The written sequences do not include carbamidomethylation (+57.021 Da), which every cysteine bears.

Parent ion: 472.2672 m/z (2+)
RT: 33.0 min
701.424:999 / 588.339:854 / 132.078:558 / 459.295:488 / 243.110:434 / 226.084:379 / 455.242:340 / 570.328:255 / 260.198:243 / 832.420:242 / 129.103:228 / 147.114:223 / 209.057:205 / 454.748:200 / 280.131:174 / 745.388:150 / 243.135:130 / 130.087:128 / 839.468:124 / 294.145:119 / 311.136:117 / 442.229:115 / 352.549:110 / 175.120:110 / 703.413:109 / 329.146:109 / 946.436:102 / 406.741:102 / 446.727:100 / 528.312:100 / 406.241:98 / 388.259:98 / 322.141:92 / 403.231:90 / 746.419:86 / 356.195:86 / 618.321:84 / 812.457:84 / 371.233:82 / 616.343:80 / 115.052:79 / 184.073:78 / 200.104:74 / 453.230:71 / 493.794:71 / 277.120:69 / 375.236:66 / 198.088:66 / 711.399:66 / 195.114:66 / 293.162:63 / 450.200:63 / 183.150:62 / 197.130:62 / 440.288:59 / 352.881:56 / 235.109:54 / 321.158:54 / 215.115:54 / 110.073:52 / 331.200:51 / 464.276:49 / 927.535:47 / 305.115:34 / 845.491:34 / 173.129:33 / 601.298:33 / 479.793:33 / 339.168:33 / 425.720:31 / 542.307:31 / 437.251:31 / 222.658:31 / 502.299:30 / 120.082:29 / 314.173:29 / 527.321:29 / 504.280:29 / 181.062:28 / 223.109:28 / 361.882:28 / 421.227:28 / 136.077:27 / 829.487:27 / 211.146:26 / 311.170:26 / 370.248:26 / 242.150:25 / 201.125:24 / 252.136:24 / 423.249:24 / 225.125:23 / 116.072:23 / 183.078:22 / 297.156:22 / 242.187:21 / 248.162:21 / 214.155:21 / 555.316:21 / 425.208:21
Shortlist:
* NQLEAQLK (confidence 99%)
Theoretical neutral mass: 942.5134 Da
Precursor error: +6.8 ppm
From protein: Centrosome-associated protein 350 (CEP350, Q5VT06)
Taxon: Homo sapiens
Measured neutral mass: 942.520 Da
Order not shown by the fragments: none
Peak assignments: 129.10 = y1-H2O; 130.09 = y1-NH3; 147.11 = y1; 200.10 = internal AQ; 214.16 = internal QL-CO; 215.12 = a2; 225.13 = internal LE-H2O; 226.08 = b2-NH3; 242.15 = internal QL; 242.19 = y2-H2O; 243.11 = b2; 243.14 = internal LE; 260.20 = y2; 311.14 = internal EAQ-H2O; 314.17 = internal LEA; 329.15 = internal EAQ; 339.17 = b3-NH3; 356.20 = b3; 370.25 = y3-H2O; 371.23 = y3-NH3; 388.26 = y3; 406.24 = y7-H2O++; 406.74 = y7-H2O++ iso1; 459.30 = y4; 570.33 = y5-H2O; 588.34 = y5; 701.42 = y6; 812.46 = y7-NH3; 829.49 = y7

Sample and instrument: The sample originates from Homo sapiens. The proteins had been digested by trypsin. Method used for fragmentation: HCD.